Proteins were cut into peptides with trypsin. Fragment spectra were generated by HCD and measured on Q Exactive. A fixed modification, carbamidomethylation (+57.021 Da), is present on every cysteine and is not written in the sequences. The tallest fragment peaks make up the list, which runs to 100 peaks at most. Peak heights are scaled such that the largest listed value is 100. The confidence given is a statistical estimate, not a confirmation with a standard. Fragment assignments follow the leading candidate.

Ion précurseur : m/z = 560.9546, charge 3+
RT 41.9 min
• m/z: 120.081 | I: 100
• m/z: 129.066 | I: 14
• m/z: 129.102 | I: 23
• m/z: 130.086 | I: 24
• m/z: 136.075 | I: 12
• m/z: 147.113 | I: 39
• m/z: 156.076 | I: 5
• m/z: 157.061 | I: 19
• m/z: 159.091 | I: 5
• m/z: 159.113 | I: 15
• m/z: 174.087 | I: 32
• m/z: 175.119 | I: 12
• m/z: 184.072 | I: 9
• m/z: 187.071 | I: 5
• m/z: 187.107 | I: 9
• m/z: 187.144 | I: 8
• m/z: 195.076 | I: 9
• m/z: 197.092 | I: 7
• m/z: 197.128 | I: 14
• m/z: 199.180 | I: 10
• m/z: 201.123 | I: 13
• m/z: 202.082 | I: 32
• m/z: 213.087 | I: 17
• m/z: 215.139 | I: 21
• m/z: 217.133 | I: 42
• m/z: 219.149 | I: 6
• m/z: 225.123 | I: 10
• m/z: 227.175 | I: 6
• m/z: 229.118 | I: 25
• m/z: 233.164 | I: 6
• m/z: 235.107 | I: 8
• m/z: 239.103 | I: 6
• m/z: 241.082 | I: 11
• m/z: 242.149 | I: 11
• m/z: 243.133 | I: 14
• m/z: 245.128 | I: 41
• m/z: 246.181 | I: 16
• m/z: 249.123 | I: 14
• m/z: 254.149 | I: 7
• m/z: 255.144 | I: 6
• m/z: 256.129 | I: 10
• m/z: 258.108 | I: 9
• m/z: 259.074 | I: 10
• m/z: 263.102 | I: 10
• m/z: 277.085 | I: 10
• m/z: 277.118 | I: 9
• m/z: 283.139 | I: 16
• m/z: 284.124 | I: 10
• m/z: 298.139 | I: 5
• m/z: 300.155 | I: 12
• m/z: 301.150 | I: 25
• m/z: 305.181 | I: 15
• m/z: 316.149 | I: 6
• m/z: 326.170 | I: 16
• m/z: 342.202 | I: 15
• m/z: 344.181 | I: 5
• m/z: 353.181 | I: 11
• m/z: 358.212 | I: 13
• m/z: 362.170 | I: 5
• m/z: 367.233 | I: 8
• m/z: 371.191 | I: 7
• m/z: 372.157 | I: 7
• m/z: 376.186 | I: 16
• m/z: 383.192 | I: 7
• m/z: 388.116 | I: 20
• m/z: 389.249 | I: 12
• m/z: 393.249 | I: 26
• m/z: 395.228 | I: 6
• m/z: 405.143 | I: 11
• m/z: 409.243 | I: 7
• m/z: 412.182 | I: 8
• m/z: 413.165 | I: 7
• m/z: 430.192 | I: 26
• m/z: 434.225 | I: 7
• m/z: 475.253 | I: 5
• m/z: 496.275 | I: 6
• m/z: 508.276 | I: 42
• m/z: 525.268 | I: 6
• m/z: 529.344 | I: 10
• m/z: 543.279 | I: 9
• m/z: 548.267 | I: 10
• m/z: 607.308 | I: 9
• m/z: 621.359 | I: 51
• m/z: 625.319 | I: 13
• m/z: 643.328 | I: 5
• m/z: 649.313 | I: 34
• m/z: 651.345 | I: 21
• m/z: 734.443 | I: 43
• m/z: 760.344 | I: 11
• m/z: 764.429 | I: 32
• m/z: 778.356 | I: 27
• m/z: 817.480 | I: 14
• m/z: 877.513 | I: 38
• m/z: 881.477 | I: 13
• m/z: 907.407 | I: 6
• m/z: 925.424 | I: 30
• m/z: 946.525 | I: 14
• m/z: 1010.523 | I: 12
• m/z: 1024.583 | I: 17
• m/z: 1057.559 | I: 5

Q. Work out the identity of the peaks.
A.
y1	147.113
y2	246.181
y3	393.249
y3++	197.128
y4	508.276
y5	621.359
y6	734.443
y7	881.477
y8	1010.523
b2	202.082
b3	301.150
b4	430.192
b5	543.279
y1-H2O	129.102
y1-NH3	130.086
y7-CH4SO	817.480
y8-CH4SO	946.525
b2-H2O	184.072
b3-H2O	283.139
b3-NH3	284.124
b4-H2O	412.182
b4-NH3	413.165
b5-H2O	525.268
a2	174.087
int(SVE-H2O)	298.139
int(SVE)	316.149
int(VEL)	342.202
int(ELQ-H2O)	353.181
int(DFV)	362.170
int(ELQ)	371.191
int(LDF)	376.186
int(QEM[+15.9949])	405.143
int(LDFV)	475.253
Imm-F	120.081

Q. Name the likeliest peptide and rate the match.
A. NSVELQEM[+15.9949]LLDFVK [very high, 99%]

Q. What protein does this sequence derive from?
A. Copper amine oxidase-like domain-containing protein (Cthe_1912, A3DGQ2, Acetivibrio thermocellus), residues 178 to 191.